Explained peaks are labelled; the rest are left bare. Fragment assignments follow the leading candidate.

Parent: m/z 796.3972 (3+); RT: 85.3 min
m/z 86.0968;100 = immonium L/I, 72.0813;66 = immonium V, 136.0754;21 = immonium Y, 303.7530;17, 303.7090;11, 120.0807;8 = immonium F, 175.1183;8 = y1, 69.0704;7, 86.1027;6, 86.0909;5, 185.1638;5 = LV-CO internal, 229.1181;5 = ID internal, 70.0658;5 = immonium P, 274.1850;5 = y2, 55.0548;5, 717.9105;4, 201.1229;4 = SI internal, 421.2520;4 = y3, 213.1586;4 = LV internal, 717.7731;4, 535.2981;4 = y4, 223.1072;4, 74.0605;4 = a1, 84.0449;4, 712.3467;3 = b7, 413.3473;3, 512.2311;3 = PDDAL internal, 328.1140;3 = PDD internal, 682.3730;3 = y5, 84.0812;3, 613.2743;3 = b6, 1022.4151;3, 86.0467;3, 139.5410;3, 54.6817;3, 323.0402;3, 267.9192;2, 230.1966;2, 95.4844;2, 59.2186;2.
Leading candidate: TPDDALVSIVIDSYDTFNFVR (very likely)
Formula: C108H163N25O36 | Explained intensity: 73% | Taxon: Fructobacillus tropaeoli

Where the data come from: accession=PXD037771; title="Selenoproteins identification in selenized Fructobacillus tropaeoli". Taxonomy: Fructobacillus tropaeoli. Conditions of this sample: strain: CRL 2034; material: cell-free extract; medium: MRSf; time: 24 h growth; extract: size-exclusion chromatography selenium peak fraction, trypsin digest. Digestion was done with trypsin. Fragmentation: HCD; instrument: Q Exactive HF.